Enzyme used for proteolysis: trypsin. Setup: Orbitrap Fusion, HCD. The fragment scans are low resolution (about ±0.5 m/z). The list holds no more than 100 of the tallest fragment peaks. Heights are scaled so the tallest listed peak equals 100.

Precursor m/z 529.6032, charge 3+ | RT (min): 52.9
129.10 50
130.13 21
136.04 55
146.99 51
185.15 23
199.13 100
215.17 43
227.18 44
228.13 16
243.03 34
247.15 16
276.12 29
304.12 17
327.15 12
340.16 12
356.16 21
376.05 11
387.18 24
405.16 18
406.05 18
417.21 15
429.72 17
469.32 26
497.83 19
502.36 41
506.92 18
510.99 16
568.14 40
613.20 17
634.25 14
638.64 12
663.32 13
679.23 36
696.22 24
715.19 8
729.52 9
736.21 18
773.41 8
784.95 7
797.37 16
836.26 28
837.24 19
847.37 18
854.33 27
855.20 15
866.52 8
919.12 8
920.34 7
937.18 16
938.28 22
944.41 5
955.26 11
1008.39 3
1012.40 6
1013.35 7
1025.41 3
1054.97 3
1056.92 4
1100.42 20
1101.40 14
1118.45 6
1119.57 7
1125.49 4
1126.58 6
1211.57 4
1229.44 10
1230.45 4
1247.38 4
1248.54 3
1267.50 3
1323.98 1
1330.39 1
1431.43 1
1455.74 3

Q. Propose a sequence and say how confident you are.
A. LLLEYTGTQYEEK, 0.99

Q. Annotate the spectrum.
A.
y1-H2O: 129.10
imm(Y): 136.04
y1: 146.99
a2: 199.13
b2: 227.18
y2: 276.12
b3: 340.16
y3: 405.16
b4: 469.32
y4: 568.14
y5-NH3: 679.23
y5: 696.22
y6: 797.37
y7: 854.33
y7 isotope: 855.20
y8: 955.26
y9-H2O: 1100.42
y9-H2O isotope: 1101.40
y9: 1118.45
y10-H2O: 1229.44
y10: 1247.38
y10 isotope: 1248.54
y12-H2O: 1455.74